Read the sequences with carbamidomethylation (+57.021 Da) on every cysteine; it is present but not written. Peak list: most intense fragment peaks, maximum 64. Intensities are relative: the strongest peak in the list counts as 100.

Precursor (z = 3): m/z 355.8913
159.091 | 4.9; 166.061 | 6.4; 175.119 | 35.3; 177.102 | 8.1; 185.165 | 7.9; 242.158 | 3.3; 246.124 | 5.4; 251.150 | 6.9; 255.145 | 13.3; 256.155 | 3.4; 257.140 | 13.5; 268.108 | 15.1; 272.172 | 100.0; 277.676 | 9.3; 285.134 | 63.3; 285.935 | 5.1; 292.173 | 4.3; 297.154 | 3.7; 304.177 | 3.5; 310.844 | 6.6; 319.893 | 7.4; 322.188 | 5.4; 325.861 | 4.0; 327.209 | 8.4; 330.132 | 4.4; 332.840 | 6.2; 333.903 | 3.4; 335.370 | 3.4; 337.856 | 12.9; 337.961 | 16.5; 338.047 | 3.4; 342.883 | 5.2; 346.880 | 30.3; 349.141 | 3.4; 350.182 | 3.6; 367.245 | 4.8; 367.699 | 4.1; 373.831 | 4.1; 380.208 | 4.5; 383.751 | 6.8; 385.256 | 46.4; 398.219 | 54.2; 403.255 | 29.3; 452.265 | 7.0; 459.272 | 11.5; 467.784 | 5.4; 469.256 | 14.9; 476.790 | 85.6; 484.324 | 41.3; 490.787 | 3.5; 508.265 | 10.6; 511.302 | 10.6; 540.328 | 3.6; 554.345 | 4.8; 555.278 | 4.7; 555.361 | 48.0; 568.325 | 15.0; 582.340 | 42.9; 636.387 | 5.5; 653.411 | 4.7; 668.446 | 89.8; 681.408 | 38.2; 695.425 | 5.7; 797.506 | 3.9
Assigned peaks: 175.119 [y1], 272.172 [y2], 385.256 [y3], 484.324 [y4], 555.361 [y5], 668.446 [y6], 403.255 [y7(2+)], 476.790 [y8(2+)], 398.219 [b3], 511.302 [b4], 256.155 [b4(2+)], 582.340 [b5], 681.408 [b6], 255.145 [y2-NH3], 367.245 [y3-H2O], 380.208 [b3-H2O], 554.345 [a5], 653.411 [a6], 251.150 [HL internal], 257.140 [FH-CO internal], 285.134 [FH internal], 322.188 [HLA internal], 469.256 [FHLA internal]
Ranking:
* IFHLAVLPR - 99%
Theoretical neutral mass: 1064.6495 Da | Mass error: +2.4 ppm | Intensity explained: 73% | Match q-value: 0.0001 | Protein's organism: Toxoplasma gondii | Precursor neutral mass: 1064.652 Da

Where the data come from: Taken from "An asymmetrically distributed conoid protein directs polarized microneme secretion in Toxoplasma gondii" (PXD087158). The sample derives from Toxoplasma gondii ME49. The sample: extract: streptavidin enrichment of biotinylated proteins, in-gel tryptic digest. Proteolysis: trypsin.